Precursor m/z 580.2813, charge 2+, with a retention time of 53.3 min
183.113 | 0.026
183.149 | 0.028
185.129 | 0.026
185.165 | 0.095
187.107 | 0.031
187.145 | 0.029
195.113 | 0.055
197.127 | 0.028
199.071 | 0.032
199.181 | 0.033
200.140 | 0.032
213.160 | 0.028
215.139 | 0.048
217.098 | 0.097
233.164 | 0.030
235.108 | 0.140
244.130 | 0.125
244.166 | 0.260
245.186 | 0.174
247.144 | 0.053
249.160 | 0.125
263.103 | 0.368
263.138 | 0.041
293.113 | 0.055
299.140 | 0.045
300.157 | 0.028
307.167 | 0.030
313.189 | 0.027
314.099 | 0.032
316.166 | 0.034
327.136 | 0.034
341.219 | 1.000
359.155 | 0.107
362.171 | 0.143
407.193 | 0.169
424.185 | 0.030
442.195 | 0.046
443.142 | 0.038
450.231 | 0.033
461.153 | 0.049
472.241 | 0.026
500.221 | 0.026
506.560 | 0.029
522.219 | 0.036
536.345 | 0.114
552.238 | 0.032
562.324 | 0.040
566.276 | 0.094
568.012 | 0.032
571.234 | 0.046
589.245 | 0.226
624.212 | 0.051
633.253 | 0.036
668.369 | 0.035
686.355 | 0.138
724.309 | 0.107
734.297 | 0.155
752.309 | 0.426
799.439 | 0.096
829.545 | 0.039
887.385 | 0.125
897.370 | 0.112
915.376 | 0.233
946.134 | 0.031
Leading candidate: KDDTEYYLL
ID confidence: 98%
Modified residues: none | Share of listed intensity explained: 28% | Bonds covered: 5 of 8 | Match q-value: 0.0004 | Order not fixed by the main ion series: K1-D2, T4-E5
Peaks accounted for:
m/z 245.19: y2
m/z 244.13: b2
m/z 359.16: b3
m/z 589.25: b5
m/z 752.31: b6
m/z 915.38: b7
m/z 442.20: b4-18
m/z 571.23: b5-18
m/z 734.30: b6-18
m/z 897.37: b7-18
m/z 461.15: int DDTE

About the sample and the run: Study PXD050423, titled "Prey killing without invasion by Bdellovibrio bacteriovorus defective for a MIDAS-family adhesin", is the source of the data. Sample details: organism: Escherichia coli prey with Bdellovibrio bacteriovorus predator; strain: B. bacteriovorus HD100 Δbd0875 on E. coli S17-1; material: empty bdelloplasts enriched by Percoll gradient; genotype: predator deletion of bd0875 (MIDAS adhesin). The enzyme used for digestion was trypsin. Setup: Q Exactive, HCD.